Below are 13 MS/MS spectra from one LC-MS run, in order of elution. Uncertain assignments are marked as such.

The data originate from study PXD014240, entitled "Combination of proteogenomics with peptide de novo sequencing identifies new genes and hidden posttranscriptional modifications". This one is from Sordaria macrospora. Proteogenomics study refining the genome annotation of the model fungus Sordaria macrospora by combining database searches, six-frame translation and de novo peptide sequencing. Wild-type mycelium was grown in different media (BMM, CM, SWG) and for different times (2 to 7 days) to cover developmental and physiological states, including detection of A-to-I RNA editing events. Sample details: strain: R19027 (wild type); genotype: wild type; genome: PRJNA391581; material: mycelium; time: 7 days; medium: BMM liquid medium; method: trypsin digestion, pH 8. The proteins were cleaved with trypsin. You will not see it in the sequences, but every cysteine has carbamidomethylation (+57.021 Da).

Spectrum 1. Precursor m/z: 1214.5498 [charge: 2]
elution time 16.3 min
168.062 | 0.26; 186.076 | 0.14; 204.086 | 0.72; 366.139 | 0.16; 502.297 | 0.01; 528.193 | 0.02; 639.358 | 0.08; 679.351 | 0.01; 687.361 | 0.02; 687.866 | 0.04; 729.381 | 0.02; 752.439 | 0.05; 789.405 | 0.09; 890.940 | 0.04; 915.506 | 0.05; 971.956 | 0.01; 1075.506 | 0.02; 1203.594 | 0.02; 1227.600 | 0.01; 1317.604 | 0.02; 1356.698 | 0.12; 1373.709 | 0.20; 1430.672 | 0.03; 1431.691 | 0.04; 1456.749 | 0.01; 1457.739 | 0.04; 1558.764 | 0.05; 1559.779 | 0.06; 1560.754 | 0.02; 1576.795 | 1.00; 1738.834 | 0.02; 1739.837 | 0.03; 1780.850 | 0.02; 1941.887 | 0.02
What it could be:
- GN[Glycan:HexNAc2Hex4]SSLYLHQNIK	0.90
Monoisotopic mass: 2427.0800 Da
Precursor error: +2.1 ppm
Share of listed intensity explained: 71%
Stretches of unproven order: G1-L5, Q9-I11
Ion assignments: 502.297 is y4; 639.358 is y5; 752.439 is y6; 915.506 is y7; 1227.600 is b11; 186.076 is oxonium HexNAc-H2O; 204.086 is oxonium HexNAc; 366.139 is oxonium HexHexNAc; 528.193 is oxonium Hex2HexNAc; 687.361 is Y0++; 1373.709 is Y0; 1576.795 is Y1

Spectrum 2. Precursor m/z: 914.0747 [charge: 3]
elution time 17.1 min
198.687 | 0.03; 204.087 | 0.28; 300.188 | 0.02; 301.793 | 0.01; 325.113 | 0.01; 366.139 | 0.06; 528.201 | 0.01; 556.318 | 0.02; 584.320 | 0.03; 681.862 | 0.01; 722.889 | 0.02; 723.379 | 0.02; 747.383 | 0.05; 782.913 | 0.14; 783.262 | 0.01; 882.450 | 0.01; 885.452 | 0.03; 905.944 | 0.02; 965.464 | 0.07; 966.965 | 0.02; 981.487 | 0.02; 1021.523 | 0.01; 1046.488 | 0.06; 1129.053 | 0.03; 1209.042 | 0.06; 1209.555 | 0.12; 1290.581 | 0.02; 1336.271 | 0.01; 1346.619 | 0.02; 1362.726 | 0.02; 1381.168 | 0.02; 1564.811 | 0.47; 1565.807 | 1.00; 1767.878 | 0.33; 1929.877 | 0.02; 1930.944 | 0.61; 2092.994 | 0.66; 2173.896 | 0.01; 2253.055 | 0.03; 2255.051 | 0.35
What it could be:
- SIVFHYPN[Glycan:HexNAc2Hex6]KTR	0.90
Monoisotopic mass: 2739.2009 Da
Precursor error: +0.5 ppm
Share of listed intensity explained: 32%
Stretches of unproven order: S1-V3, F4-H5, P7-R11
Ion assignments: 300.188 is b3; 584.320 is b5; 747.383 is b6; 204.087 is oxonium HexNAc; 366.139 is oxonium HexHexNAc; 528.201 is oxonium Hex2HexNAc; 782.913 is Y1++; 965.464 is Y3++; 1046.488 is Y4++; 1564.811 is Y1; 1767.878 is Y2

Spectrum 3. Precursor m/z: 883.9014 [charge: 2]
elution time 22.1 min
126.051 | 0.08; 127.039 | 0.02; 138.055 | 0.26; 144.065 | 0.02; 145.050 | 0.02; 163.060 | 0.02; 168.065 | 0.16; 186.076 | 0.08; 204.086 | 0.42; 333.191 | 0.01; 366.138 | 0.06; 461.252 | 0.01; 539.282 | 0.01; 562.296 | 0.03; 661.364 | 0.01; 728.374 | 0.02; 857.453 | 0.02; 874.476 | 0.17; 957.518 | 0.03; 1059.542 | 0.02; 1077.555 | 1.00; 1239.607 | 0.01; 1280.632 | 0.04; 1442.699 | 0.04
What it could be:
- VN[Glycan:HexNAc2Hex3]VTQWK	0.90
Monoisotopic mass: 1765.7881 Da
Precursor error: +0.1 ppm
Share of listed intensity explained: 90%
Stretches of unproven order: V1-N2
Ion assignments: 333.191 is y2; 461.252 is y3; 562.296 is y4; 661.364 is y5; 728.374 is b6; 138.055 is oxonium HexNAc fragment; 144.065 is oxonium HexNAc fragment; 168.065 is oxonium HexNAc-2H2O; 186.076 is oxonium HexNAc-H2O; 204.086 is oxonium HexNAc; 366.138 is oxonium HexHexNAc; 539.282 is Y1++; 874.476 is Y0; 1077.555 is Y1; 1280.632 is Y2

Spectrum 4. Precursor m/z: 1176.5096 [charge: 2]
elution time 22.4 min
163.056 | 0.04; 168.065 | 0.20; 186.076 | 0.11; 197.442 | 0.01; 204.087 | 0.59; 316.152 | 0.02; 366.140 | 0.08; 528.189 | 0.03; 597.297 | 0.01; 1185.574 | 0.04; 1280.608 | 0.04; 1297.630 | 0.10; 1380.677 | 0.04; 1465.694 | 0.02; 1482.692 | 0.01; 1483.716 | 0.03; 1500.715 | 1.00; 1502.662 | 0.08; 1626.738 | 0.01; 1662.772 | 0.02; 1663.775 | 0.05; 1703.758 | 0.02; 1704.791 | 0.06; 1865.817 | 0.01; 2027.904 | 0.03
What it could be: no reliable match

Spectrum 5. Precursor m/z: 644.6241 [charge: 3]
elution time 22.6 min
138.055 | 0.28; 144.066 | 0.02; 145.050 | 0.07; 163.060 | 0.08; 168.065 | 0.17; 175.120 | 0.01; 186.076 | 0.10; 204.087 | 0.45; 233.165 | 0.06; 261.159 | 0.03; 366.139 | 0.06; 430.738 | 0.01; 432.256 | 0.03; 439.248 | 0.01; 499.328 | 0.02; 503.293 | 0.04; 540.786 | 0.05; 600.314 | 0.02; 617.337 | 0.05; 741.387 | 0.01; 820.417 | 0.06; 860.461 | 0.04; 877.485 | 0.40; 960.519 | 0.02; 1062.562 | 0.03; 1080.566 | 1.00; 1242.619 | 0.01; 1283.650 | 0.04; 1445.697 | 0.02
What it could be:
- FLN[Glycan:HexNAc2Hex4]ASVAR	0.90
Monoisotopic mass: 1930.8518 Da
Precursor error: -0.7 ppm
Share of listed intensity explained: 89%
Stretches of unproven order: F1-L2, S5-A7
Ion assignments: 175.120 is y1; 432.256 is y4; 503.293 is y5; 617.337 is y6; 261.159 is b2; 600.314 is y6-NH3; 233.165 is a2; 138.055 is oxonium HexNAc fragment; 144.066 is oxonium HexNAc fragment; 168.065 is oxonium HexNAc-2H2O; 186.076 is oxonium HexNAc-H2O; 204.087 is oxonium HexNAc; 366.139 is oxonium HexHexNAc; 439.248 is Y0++; 540.786 is Y1++; 877.485 is Y0; 1080.566 is Y1; 1283.650 is Y2; 1445.697 is Y3

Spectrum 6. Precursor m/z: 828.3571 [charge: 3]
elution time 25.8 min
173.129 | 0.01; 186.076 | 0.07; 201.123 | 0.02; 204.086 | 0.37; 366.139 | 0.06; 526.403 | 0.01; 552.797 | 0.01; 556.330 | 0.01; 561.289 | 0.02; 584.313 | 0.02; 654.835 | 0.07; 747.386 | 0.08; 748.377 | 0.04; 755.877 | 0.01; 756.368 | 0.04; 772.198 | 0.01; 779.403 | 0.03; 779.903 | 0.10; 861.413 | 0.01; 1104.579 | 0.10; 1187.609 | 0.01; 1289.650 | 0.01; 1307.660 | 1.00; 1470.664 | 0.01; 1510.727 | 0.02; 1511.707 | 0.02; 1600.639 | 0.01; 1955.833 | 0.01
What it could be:
- SIVFHYPN[Glycan:HexNAc2Hex6]K	0.90
Monoisotopic mass: 2482.0521 Da
Precursor error: -1.0 ppm
Share of listed intensity explained: 81%
Stretches of unproven order: S1-I2, V3-H5, P7-K9
Ion assignments: 201.123 is b2; 584.313 is b5; 747.386 is b6; 173.129 is a2; 186.076 is oxonium HexNAc-H2O; 204.086 is oxonium HexNAc; 366.139 is oxonium HexHexNAc; 552.797 is Y0++; 755.877 is Y2++; 1104.579 is Y0; 1307.660 is Y1; 1510.727 is Y2

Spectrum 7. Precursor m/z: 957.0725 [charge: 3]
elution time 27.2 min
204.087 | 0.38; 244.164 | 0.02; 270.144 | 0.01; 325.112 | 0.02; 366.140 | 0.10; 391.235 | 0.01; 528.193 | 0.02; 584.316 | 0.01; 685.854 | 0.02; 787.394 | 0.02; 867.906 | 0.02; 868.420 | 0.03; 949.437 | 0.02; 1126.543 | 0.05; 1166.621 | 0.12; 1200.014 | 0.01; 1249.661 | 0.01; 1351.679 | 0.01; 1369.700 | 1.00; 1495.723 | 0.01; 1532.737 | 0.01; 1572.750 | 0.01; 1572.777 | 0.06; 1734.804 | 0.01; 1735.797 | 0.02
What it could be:
- GN[Glycan:HexNAc2Hex8]FTEVKFPK	0.90
Monoisotopic mass: 2868.1945 Da
Precursor error: +0.4 ppm
Share of listed intensity explained: 88%
Stretches of unproven order: G1-K7, P9-K10
Ion assignments: 244.164 is y2; 391.235 is y3; 204.087 is oxonium HexNAc; 366.140 is oxonium HexHexNAc; 528.193 is oxonium Hex2HexNAc; 867.906 is Y3++; 1166.621 is Y0; 1369.700 is Y1; 1572.777 is Y2; 1734.804 is Y3; 1735.797 is Y3 isotope

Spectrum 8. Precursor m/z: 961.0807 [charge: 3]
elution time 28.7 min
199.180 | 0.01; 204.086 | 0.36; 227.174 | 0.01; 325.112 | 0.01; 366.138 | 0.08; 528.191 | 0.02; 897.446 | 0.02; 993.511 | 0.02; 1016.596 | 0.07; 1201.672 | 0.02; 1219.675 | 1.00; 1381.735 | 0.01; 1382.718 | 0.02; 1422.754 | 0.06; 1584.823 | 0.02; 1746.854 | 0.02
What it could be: unidentified

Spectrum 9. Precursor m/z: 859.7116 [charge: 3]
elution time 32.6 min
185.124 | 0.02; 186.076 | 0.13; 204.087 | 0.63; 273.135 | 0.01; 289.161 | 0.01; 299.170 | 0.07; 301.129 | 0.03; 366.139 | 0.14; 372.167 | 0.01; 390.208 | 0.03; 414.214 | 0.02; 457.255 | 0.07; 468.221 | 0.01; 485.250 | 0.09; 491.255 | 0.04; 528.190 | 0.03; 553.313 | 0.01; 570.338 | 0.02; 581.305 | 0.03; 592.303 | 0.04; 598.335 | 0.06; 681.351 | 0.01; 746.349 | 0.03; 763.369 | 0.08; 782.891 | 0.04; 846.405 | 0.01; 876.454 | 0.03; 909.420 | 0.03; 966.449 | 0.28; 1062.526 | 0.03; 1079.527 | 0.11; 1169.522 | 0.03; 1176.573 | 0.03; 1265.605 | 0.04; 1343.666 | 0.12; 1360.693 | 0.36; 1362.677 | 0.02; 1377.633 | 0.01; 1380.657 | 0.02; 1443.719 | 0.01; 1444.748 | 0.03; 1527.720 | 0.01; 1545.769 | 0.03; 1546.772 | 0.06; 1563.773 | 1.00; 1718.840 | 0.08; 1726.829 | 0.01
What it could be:
- LANWIGN[Glycan:HexNAc2Hex5]TTTNR	0.90
Monoisotopic mass: 2576.1124 Da
Precursor error: +0.2 ppm
Share of listed intensity explained: 75%
Stretches of unproven order: L1-A2, G6-N7, N11-R12
Ion assignments: 289.161 is y2; 390.208 is y3; 491.255 is y4; 592.303 is y5; 763.369 is y7; 876.454 is y8; 1062.526 is y9; 1176.573 is y10; 299.170 is b3; 485.250 is b4; 598.335 is b5; 468.221 is b4-NH3; 581.305 is b5-NH3; 457.255 is a4; 570.338 is a5; 186.076 is oxonium HexNAc-H2O; 204.087 is oxonium HexNAc; 366.139 is oxonium HexHexNAc; 528.190 is oxonium Hex2HexNAc; 1360.693 is Y0; 1563.773 is Y1; 273.135 is NW-CO internal; 301.129 is NW internal; 372.167 is ANW internal; 414.214 is NWI internal

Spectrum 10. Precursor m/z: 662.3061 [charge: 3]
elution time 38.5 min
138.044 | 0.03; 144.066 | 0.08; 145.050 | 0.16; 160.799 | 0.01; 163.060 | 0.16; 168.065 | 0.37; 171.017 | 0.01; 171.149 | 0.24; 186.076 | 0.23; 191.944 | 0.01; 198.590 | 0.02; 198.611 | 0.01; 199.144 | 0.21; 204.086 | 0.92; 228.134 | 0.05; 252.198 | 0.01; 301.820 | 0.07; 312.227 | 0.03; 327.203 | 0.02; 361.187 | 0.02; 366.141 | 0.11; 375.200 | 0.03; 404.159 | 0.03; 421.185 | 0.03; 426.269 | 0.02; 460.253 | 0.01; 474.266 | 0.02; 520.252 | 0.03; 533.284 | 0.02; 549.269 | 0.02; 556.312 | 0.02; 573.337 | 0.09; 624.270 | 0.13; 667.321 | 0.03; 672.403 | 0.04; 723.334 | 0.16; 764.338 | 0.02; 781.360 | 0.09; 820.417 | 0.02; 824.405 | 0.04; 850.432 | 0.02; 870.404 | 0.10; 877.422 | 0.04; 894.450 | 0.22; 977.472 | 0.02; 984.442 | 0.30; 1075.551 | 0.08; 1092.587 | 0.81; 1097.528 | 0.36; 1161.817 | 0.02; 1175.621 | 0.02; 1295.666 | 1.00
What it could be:
- VVINFVCN[Glycan:HexNAc2Hex3]K	0.90
Monoisotopic mass: 1983.8970 Da
Precursor error: -0.3 ppm
Share of listed intensity explained: 72%
Stretches of unproven order: C7-K9
Ion assignments: 421.185 is y3; 520.252 is y4; 667.321 is y5; 781.360 is y6; 894.450 is y7; 199.144 is b2; 312.227 is b3; 426.269 is b4; 573.337 is b5; 672.403 is b6; 404.159 is y3-NH3; 764.338 is y6-NH3; 877.422 is y7-NH3; 556.312 is b5-NH3; 171.149 is a2; 144.066 is oxonium HexNAc fragment; 168.065 is oxonium HexNAc-2H2O; 186.076 is oxonium HexNAc-H2O; 204.086 is oxonium HexNAc; 366.141 is oxonium HexHexNAc; 1092.587 is Y0; 1295.666 is Y1; 228.134 is IN internal; 327.203 is VIN internal; 361.187 is NFV internal; 375.200 is INF internal; 474.266 is VINF internal

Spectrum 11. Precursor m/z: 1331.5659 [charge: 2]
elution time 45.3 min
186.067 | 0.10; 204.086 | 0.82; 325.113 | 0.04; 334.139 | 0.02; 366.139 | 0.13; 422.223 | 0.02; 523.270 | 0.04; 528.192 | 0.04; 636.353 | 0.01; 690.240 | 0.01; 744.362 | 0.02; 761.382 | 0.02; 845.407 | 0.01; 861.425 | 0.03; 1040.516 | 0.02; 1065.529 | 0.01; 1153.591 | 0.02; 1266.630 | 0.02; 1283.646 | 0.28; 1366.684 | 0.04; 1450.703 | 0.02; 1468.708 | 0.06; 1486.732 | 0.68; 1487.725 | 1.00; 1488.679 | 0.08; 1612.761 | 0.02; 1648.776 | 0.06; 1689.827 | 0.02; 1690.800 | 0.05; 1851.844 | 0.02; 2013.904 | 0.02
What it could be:
- AFDISN[Glycan:HexNAc2Hex6]LTSSTK	0.90
Monoisotopic mass: 2661.1162 Da
Precursor error: +0.4 ppm
Share of listed intensity explained: 84%
Stretches of unproven order: A1-F2, I4-N6, S9-K12
Ion assignments: 422.223 is y4; 523.270 is y5; 636.353 is y6; 1065.529 is y10; 334.139 is b3; 761.382 is b7; 744.362 is b7-NH3; 845.407 is b8-NH3; 204.086 is oxonium HexNAc; 366.139 is oxonium HexHexNAc; 528.192 is oxonium Hex2HexNAc; 1283.646 is Y0; 1486.732 is Y1; 1851.844 is Y3; 2013.904 is Y4; 1487.725 is Y1 isotope

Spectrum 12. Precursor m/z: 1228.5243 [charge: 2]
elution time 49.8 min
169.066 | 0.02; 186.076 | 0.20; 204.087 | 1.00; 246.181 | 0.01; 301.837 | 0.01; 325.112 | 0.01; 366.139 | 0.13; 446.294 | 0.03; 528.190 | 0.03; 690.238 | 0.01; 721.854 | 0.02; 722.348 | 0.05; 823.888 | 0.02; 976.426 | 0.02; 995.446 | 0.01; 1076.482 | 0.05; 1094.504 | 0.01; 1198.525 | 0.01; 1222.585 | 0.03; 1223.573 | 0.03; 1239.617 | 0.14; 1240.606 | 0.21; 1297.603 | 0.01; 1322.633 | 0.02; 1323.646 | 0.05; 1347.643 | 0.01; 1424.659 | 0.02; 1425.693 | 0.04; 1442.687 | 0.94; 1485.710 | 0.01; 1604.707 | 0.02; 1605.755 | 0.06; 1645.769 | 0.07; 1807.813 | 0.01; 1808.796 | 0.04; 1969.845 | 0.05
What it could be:
- WGYSN[Glycan:HexNAc2Hex5]WTVVK	0.90
Monoisotopic mass: 2455.0313 Da
Precursor error: +1.1 ppm
Share of listed intensity explained: 79%
Stretches of unproven order: W1-W6, T7-V8, V9-K10
Ion assignments: 246.181 is y2; 446.294 is y4; 976.426 is b8-H2O; 1076.482 is b9-NH3; 186.076 is oxonium HexNAc-H2O; 204.087 is oxonium HexNAc; 366.139 is oxonium HexHexNAc; 528.190 is oxonium Hex2HexNAc; 721.854 is Y1++; 1239.617 is Y0; 1442.687 is Y1; 1645.769 is Y2; 1807.813 is Y3; 1969.845 is Y4

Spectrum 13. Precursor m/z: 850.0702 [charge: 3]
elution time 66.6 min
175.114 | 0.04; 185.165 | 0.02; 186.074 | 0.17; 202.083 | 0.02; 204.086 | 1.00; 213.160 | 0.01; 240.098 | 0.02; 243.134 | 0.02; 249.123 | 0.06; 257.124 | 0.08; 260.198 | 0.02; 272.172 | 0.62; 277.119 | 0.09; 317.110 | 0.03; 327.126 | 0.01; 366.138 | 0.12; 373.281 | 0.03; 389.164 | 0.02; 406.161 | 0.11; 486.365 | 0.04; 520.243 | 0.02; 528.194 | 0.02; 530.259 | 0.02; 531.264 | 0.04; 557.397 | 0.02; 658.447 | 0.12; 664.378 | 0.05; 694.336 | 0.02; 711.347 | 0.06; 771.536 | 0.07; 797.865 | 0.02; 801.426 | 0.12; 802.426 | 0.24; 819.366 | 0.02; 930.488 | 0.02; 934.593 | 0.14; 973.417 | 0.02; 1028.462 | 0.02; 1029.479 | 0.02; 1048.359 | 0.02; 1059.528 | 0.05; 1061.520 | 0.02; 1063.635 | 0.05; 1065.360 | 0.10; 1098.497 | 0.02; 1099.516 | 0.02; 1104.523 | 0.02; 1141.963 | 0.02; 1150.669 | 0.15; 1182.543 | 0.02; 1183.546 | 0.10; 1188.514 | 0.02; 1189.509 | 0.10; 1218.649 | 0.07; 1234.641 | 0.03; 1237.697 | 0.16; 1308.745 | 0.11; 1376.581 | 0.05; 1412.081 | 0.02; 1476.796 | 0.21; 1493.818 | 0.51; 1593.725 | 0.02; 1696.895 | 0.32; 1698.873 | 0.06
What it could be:
- AN[Glycan:HexNAc2Hex4]ASSEYLTALLIK	0.90
Monoisotopic mass: 2547.1838 Da
Precursor error: +2.0 ppm
Share of listed intensity explained: 55%
Stretches of unproven order: A1-N2, I13-K14
Ion assignments: 260.198 is y2; 373.281 is y3; 486.365 is y4; 557.397 is y5; 658.447 is y6; 771.536 is y7; 934.593 is y8; 1063.635 is y9; 1150.669 is y10; 1237.697 is y11; 1308.745 is y12; 257.124 is b3; 1234.641 is b12; 240.098 is b3-NH3; 327.126 is b4-NH3; 819.366 is b8-NH3; 1104.523 is b11-NH3; 186.074 is oxonium HexNAc-H2O; 204.086 is oxonium HexNAc; 366.138 is oxonium HexHexNAc; 528.194 is oxonium Hex2HexNAc; 1493.818 is Y0; 1696.895 is Y1